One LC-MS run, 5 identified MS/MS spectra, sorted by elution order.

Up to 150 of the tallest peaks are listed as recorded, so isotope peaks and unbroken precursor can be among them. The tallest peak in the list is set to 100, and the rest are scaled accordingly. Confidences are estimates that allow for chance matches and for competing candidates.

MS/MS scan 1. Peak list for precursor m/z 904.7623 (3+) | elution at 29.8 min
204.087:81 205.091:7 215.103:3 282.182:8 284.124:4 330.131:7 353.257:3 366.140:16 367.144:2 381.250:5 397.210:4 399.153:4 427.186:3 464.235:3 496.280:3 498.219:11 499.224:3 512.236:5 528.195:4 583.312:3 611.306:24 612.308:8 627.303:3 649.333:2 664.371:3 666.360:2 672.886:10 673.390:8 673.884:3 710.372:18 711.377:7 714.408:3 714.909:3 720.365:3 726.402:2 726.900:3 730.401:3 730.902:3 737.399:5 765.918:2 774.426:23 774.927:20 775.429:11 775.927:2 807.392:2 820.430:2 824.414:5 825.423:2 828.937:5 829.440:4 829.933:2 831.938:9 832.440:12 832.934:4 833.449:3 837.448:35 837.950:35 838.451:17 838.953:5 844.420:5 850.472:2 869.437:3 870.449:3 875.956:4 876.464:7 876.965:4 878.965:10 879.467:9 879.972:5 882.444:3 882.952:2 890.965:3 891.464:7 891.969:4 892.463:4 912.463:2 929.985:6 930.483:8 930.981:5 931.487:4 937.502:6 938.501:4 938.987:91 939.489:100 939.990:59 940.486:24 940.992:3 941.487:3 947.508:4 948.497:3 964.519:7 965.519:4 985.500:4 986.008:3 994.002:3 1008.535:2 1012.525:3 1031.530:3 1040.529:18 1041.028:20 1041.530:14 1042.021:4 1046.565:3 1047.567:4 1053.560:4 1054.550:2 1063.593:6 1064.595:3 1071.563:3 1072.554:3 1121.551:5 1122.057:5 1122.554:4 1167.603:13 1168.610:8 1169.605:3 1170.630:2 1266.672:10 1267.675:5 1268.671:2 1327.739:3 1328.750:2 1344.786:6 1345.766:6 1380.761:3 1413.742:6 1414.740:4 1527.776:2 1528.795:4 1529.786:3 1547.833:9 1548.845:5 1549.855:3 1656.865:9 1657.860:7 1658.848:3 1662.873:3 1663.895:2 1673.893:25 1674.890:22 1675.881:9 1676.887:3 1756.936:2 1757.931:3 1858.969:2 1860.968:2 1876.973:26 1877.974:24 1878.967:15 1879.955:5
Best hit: VDDPALVNIANKYNK with an N-glycan of about 1038 Da, composition not settled
Probability: 90%
Fragment annotation: 939.489: Y1 2+ isotope, 938.987: Y1 2+, 204.087: ox HexNAc, 939.990: Y1 2+ 2nd isotope, 837.448: Y0 2+, 837.950: Y0 2+ isotope, 1876.973: Y1, 1673.893: Y0, 940.486: Y1 2+ 3rd isotope, 611.306: b6, 1877.974: Y1 isotope, 1674.890: Y0 isotope, 1041.028: Y2 2+ isotope, 710.372: b7, 1040.529: Y2 2+, 838.451: Y0 2+ 2nd isotope, 366.140: ox HexHexNAc, 1878.967: Y1 2nd isotope, 1041.530: Y2 2+ 2nd isotope, 498.219: b5, 672.886: y12 2+, 1675.881: Y0 2nd isotope, 612.308: b6 isotope, 673.390: y12 2+ isotope, 282.182: internal-PAL, 964.519: y8, 330.131: b3, 205.091: ox HexNAc isotope, 711.377: b7 isotope, 937.502: b9, 1413.742: b13, 1063.593: y9, 1344.786: y12, 1122.057: Y3 2+ isotope, 381.250: internal-PALV, 838.953: Y0 2+ 3rd isotope, 1121.551: Y3 2+, 1879.955: Y1 3rd isotope, 824.414: b8, 737.399: y6, 1122.554: Y3 2+ 2nd isotope, 284.124: internal-DPA, 947.508: y8-NH3, 1414.740: b13 isotope, 397.210: internal-DPAL, 938.501: b9 isotope, 399.153: internal-DDPA, 965.519: y8 isotope, 528.195: ox Hex2HexNAc, 583.312: a6, 1327.739: y12-NH3, 215.103: b2, 427.186: b4, 730.401: y13 2+, 1676.887: Y0 3rd isotope, 720.365: y6-NH3, 1064.595: y9 isotope, 1046.565: y9-NH3, 664.371: y12-NH3 2+, 499.224: b5 isotope, 730.902: y13 2+ isotope, 1527.776: b14, 649.333: y5-NH3, 666.360: y5, 1328.750: y12-NH3 isotope, 850.472: y7, 807.392: b8-NH3, 825.423: b8 isotope, 367.144: ox HexHexNAc isotope, 1008.535: b10

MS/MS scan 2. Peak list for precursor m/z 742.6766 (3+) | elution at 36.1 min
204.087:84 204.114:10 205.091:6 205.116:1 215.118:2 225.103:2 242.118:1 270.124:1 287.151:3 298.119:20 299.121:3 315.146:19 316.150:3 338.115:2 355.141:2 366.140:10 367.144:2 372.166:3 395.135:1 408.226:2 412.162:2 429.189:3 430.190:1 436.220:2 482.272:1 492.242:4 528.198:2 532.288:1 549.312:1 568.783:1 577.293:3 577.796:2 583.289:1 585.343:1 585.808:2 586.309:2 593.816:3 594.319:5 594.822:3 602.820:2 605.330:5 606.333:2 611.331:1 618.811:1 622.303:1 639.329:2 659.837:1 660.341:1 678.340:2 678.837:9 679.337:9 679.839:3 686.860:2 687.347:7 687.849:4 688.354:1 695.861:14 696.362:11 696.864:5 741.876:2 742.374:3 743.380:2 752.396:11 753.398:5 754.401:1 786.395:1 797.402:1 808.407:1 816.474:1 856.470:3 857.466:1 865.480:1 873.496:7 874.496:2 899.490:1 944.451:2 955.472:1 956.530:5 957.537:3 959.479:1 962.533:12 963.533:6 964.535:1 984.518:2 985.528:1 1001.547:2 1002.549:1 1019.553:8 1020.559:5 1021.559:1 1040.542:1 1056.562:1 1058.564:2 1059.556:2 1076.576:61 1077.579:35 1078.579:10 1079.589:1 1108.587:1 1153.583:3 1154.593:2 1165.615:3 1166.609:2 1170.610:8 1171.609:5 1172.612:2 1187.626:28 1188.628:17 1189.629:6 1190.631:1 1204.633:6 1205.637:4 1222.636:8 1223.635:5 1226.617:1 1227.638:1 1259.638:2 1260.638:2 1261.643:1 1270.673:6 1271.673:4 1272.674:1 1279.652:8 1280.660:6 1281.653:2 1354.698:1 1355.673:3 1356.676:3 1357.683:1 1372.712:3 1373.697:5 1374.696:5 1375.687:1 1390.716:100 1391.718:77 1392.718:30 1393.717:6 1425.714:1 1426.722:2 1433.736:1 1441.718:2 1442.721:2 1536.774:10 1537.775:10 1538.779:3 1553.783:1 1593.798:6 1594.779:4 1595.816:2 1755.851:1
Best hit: WQGGPIFLN(+1038.38)R
Probability: 90%
Calculated mass: 2224.9999 Da
Matched intensity: 57%
Fragment annotation: 1390.716: Y1, 204.087: ox HexNAc, 1391.718: Y1 isotope, 1392.718: Y1 2nd isotope, 1187.626: Y0, 298.119: b2-NH3, 315.146: b2, 1188.628: Y0 isotope, 695.861: Y1 2+, 696.362: Y1 2+ isotope, 1536.774: Y1+Fuc, 1537.775: Y1+Fuc isotope, 366.140: ox HexHexNAc, 873.496: y8, 1393.717: Y1 3rd isotope, 205.091: ox HexNAc isotope, 1189.629: Y0 2nd isotope, 1593.798: Y2, 594.319: Y0 2+, 696.864: Y1 2+ 2nd isotope, 429.189: b4, 299.121: b2-NH3 isotope, 316.150: b2 isotope, 856.470: y8-NH3, 287.151: a2, 372.166: b3, 594.822: Y0 2+ isotope, 1538.779: Y1+Fuc 2nd isotope, 639.329: b6, 874.496: y8 isotope, 984.518: y9-NH3, 412.162: b4-NH3, 1001.547: y9, 528.198: ox Hex2HexNAc, 367.144: ox HexHexNAc isotope, 355.141: b3-NH3, 1755.851: Y3, 899.490: b8, 549.312: y4, 985.528: y9-NH3 isotope, 622.303: b6-NH3, 585.343: internal-PIFLN, 430.190: b4 isotope, 797.402: Y2 2+, 1002.549: y9 isotope, 857.466: y8-NH3 isotope, 611.331: a6, 816.474: y7, 532.288: y4-NH3, 786.395: b7, 1190.631: Y0 3rd isotope

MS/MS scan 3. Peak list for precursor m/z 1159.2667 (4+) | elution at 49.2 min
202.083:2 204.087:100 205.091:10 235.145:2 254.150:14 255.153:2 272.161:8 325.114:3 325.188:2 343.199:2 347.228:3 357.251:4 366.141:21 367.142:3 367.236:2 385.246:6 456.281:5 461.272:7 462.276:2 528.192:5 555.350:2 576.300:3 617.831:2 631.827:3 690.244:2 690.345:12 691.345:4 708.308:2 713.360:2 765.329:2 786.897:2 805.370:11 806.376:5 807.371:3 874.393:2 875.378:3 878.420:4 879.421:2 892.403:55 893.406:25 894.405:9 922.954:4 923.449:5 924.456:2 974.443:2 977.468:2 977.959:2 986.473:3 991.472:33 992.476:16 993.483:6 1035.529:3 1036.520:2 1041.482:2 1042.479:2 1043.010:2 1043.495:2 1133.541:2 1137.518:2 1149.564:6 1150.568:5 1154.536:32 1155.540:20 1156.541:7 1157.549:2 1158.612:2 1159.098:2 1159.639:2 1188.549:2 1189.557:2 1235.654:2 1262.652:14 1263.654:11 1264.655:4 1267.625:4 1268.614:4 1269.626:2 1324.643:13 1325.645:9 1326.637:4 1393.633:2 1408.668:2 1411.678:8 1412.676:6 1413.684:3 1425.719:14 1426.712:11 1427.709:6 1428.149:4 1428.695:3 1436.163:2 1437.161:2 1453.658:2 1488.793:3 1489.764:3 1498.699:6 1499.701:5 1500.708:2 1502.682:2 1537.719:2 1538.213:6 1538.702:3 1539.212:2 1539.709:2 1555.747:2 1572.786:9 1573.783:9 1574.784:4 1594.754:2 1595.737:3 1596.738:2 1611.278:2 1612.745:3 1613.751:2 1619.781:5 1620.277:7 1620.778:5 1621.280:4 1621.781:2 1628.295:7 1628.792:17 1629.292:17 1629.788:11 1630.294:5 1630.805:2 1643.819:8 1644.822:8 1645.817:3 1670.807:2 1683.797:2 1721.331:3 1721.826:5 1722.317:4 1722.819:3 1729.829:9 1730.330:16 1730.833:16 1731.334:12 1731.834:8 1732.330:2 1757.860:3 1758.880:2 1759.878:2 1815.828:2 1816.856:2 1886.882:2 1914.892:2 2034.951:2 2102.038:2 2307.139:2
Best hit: ASLIAVDNNHNIYFAN(+1378.48)SSGLYVSDNDNSIK
Probability: 90%
Calculated mass: 4633.0237 Da
Matched intensity: 82%
Fragment annotation: 204.087: ox HexNAc, 892.403: y8, 991.472: y9, 1154.536: y10, 893.406: y8 isotope, 366.141: ox HexHexNAc, 1155.540: y10 isotope, 1629.292: Y0 2+ 2nd isotope, 1628.792: Y0 2+ isotope, 992.476: y9 isotope, 1730.330: Y1 2+ isotope, 1730.833: Y1 2+ 2nd isotope, 254.150: b3-H2O, 1262.652: b12, 1425.719: b13, 1324.643: y12, 1731.334: Y1 2+ 3rd isotope, 690.345: y6, 805.370: y7, 1263.654: b12 isotope, 1426.712: b13 isotope, 1629.788: Y0 2+ 3rd isotope, 205.091: ox HexNAc isotope, 1729.829: Y1 2+, 1325.645: y12 isotope, 1572.786: b14, 894.405: y8 2nd isotope, 1573.783: b14 isotope, 1411.678: y13, 272.161: b3, 1643.819: b15, 1644.822: b15 isotope, 1628.295: Y0 2+, 461.272: y4, 1156.541: y10 2nd isotope, 1427.709: b13 2nd isotope, 1498.699: y14, 1412.676: y13 isotope, 385.246: b4, 993.483: y9 2nd isotope, 1149.564: b11, 806.376: y7 isotope, 923.449: b17 2+ isotope, 1499.701: y14 isotope, 456.281: b5, 1150.568: b11 isotope, 528.192: ox Hex2HexNAc, 1267.625: y11, 1264.655: b12 2nd isotope, 691.345: y6 isotope, 357.251: a4, 1326.637: y12 2nd isotope, 1574.784: b14 2nd isotope, 922.954: b17 2+, 875.378: y8-NH3, 1612.745: y15, 1645.817: b15 2nd isotope, 986.473: b19-NH3 2+, 367.142: ox HexHexNAc isotope, 1757.860: b16, 631.827: b12 2+, 1413.684: y13 2nd isotope, 347.228: y3, 1035.529: b10, 576.300: y5, 1595.737: y15-NH3, 974.443: y9-NH3, 1137.518: y10-NH3, 1594.754: y15-H2O, 1613.751: y15 isotope, 1157.549: y10 3rd isotope, 462.276: y4 isotope, 874.393: y8-H2O, 1500.708: y14 2nd isotope, 202.083: internal-NS, 786.897: b14 2+, 555.350: b6, 1683.797: y16, 1555.747: b14-NH3, 1043.010: b20-NH3 2+, 1596.738: y15-NH3 isotope, 1914.892: b18-NH3, 367.236: b4-H2O, 2102.038: b20, 713.360: b13 2+, 1436.163: y26 2+, 255.153: b3-H2O isotope

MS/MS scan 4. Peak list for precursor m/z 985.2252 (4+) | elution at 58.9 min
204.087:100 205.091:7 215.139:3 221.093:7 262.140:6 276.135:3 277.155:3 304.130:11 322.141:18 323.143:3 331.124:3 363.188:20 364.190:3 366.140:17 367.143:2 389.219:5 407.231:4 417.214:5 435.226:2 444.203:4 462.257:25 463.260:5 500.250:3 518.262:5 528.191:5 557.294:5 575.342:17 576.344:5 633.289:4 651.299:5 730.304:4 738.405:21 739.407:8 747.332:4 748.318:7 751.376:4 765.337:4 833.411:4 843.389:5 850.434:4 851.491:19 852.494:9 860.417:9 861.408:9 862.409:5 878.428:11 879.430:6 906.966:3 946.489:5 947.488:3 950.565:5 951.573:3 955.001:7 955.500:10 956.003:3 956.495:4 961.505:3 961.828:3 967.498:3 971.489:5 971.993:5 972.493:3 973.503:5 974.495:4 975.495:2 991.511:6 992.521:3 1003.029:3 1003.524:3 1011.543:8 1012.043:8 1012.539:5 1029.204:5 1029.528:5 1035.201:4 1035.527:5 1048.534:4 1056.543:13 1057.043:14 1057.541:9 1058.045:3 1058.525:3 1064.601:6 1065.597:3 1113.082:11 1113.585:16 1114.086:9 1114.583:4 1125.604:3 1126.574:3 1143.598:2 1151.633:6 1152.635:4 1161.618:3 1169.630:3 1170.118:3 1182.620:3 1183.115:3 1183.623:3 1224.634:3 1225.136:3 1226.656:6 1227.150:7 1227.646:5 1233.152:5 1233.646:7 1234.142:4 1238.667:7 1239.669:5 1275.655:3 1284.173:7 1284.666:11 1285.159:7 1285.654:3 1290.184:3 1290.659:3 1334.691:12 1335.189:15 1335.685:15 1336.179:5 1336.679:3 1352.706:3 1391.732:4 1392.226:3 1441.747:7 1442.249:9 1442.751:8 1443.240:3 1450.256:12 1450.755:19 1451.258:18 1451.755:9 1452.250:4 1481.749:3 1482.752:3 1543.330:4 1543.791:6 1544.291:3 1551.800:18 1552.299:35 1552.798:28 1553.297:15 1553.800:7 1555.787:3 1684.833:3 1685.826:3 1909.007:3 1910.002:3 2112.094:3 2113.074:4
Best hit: YGTLTDNIIGIEKENSSNVLYIVTDK, glycosylated (about 1038 Da of glycan, composition uncertain)
Probability: 90%
Fragment annotation: 204.087: ox HexNAc, 1552.299: Y1 2+ isotope, 1552.798: Y1 2+ 2nd isotope, 462.257: y4, 738.405: y6, 363.188: y3, 1450.755: Y0 2+ isotope, 851.491: y7, 1451.258: Y0 2+ 2nd isotope, 1551.800: Y1 2+, 322.141: b3, 575.342: y5, 366.140: ox HexHexNAc, 1553.297: Y1 2+ 3rd isotope, 1335.685: y12-H2O isotope, 1334.691: y12-H2O, 1450.256: Y0 2+, 878.428: b8, 304.130: b3-H2O, 955.500: y17 2+ isotope, 861.408: b8-NH3, 852.494: y7 isotope, 1451.755: Y0 2+ 3rd isotope, 860.417: b8-H2O, 739.407: y6 isotope, 1011.543: y18 2+, 1012.043: y18 2+ isotope, 205.091: ox HexNAc isotope, 221.093: b2, 1233.646: y22 2+ isotope, 955.001: y17 2+, 1238.667: y11, 748.318: b7-NH3, 1151.633: y10, 991.511: b9, 1064.601: y9, 262.140: y2, 879.430: b8 isotope, 1239.669: y11 isotope, 973.503: b9-H2O, 417.214: b4-H2O, 463.260: y4 isotope, 576.344: y5 isotope, 528.191: ox Hex2HexNAc, 946.489: y17-NH3 2+, 651.299: b6, 1012.539: y18 2+ 2nd isotope, 1233.152: y22 2+, 950.565: y8, 862.409: b8-NH3 isotope, 518.262: b5-H2O, 1152.635: y10 isotope, 407.231: a4, 1048.534: b10, 747.332: b7-H2O, 765.337: b7, 1234.142: y22 2+ 2nd isotope, 850.434: a8, 633.289: b6-H2O, 1003.524: y18-NH3 2+ isotope, 1183.623: y21 2+ 2nd isotope, 956.003: y17 2+ 2nd isotope, 364.190: y3 isotope, 1225.136: y22-NH3 2+ isotope, 1224.634: y22-NH3 2+, 1161.618: b11, 1352.706: y12, 1065.597: y9 isotope, 1003.029: y18-NH3 2+, 1182.620: y21 2+, 277.155: internal-LY, 1481.749: y13, 323.143: b3 isotope, 1336.679: y12-H2O 2nd isotope, 1290.659: b12, 215.139: internal-TL, 1183.115: y21 2+ isotope, 1910.002: y17 isotope, 992.521: b9 isotope, 331.124: internal-TDN, 1482.752: y13 isotope, 1909.007: y17, 951.573: y8 isotope, 435.226: b4, 1143.598: b11-H2O, 367.143: ox HexHexNAc isotope

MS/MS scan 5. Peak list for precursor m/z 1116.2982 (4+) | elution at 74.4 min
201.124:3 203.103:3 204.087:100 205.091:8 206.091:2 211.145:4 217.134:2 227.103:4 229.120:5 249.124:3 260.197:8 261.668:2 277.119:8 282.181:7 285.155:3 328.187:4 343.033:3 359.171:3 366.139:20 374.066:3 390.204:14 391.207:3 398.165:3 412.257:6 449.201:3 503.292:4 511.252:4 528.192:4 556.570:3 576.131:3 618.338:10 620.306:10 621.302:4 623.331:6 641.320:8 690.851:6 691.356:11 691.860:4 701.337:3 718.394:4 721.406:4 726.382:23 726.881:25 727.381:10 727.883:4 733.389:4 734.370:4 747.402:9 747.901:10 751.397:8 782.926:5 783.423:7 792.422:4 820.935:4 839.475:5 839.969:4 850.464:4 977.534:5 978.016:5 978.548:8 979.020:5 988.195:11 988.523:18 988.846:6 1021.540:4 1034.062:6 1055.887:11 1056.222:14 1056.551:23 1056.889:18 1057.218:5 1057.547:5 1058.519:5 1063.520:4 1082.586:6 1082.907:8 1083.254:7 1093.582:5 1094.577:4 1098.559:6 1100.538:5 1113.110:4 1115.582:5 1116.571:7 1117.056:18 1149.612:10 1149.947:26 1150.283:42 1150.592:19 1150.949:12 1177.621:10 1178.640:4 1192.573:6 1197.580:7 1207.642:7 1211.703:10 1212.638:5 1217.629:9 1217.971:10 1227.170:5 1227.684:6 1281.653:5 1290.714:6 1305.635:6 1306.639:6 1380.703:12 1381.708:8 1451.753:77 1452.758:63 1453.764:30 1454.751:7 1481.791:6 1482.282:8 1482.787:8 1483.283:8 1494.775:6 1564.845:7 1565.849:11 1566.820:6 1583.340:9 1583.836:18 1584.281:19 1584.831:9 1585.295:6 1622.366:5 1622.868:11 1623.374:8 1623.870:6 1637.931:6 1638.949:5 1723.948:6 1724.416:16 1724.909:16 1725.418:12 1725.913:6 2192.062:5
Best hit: APIPEGN(+1216.42)ITQGVIFELLPFNDKVQSFELK isolated at M+2
Probability: 90%
Calculated mass: 4459.1456 Da
Matched intensity: 56%
Fragment annotation: 204.087: ox HexNAc, 1451.753: y12, 1452.758: y12 isotope, 1150.283: Y1 3+ 2nd isotope, 1453.764: y12 2nd isotope, 1149.947: Y1 3+ isotope, 726.881: y12 2+ isotope, 726.382: y12 2+, 366.139: ox HexHexNAc, 988.523: y26 3+ isotope, 390.204: internal-IFE, 988.195: y26 3+, 1622.868: Y0 2+ isotope, 1565.849: y13 isotope, 727.381: y12 2+ 2nd isotope, 1177.621: b12, 1149.612: Y1 3+, 1482.282: y26 2+ isotope, 1623.374: Y0 2+ 2nd isotope, 751.397: y6, 205.091: ox HexNAc isotope, 1482.787: y26 2+ 2nd isotope, 277.119: internal-FE, 260.197: y2, 1483.283: y26 2+ 3rd isotope, 978.548: y8, 1564.845: y13, 282.181: b3, 783.423: y13 2+ isotope, 1207.642: y10, 1623.870: Y0 2+ 3rd isotope, 1481.791: y26 2+, 1290.714: b13, 623.331: y5, 1566.820: b15, 1034.062: y17 2+, 782.926: y13 2+, 1622.366: Y0 2+, 1093.582: y9, 977.534: y16 2+, 839.475: y14 2+, 792.422: b8, 1094.577: y9 isotope, 727.883: y12 2+ 3rd isotope, 734.370: y6-NH3, 850.464: y7, 733.389: y6-H2O, 1021.540: b10, 211.145: internal-PI, 839.969: y14 2+ isotope, 511.252: internal-PEGNI, 528.192: ox Hex2HexNAc, 227.103: internal-PE, 391.207: internal-IFE isotope, 285.155: internal-GNI, 359.171: internal-PFN, 398.165: internal-PEGN, 249.124: internal-FE-CO

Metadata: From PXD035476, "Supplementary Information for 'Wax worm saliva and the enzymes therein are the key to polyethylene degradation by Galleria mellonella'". This sample is of Galleria mellonella origin. Sample conditions: material: saliva; time: larva; medium: beeswax. Digestion enzyme: trypsin. The spectra were recorded on Q Exactive HF.